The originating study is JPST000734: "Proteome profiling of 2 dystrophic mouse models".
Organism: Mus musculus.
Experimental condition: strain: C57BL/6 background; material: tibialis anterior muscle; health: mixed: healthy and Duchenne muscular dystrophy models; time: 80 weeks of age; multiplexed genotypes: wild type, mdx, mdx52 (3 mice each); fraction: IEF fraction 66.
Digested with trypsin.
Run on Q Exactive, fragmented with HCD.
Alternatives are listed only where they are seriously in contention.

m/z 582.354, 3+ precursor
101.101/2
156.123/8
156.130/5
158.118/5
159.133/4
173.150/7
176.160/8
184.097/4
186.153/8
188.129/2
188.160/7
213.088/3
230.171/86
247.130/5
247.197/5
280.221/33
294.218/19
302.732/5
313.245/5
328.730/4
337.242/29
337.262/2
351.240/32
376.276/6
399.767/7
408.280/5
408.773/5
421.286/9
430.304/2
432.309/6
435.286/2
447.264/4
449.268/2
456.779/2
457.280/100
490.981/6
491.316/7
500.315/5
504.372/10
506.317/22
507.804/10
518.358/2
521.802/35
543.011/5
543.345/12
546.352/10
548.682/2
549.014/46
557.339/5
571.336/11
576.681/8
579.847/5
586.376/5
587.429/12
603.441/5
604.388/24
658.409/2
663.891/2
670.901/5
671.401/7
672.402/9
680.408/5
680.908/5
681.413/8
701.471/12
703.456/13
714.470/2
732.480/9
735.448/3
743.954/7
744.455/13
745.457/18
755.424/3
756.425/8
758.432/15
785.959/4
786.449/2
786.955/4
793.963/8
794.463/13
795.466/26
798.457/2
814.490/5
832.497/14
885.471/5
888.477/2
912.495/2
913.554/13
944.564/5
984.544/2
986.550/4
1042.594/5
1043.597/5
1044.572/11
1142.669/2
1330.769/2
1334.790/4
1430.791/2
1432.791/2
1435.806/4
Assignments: y1 (376.276), y2 (604.388), y3 (703.456), y4 (832.497), y6 (1044.572), b1 (587.429), b1++ (294.218), b2 (701.471), b2++ (351.240), b3++ (399.767), b4 (913.554), b4++ (457.280), b5 (1042.594), b5++ (521.802), b6++ (571.336), y2-H2O (586.376), y4-H2O (814.490), precursor-NH3+++ (576.681), tag ion (230.171), b5 M+1 (1043.597)
Candidate: (tmt)-K(tmt)NPDEVK(succ)K(tmt) (fairly confident)
PTMs: a TMT 6/10/11-plex tag on the N-terminus, a TMT 6/10/11-plex tag on K1, succinylation on K7 and a TMT 6/10/11-plex tag on K8
Formula: C69[13C]12H136N15[15N]3O23
Calculated mass: 1744.0339 Da
Bonds covered: 7 of 7
Protein match: Parvalbumin alpha (Pvalb, P32848)
Stretches of unproven order: none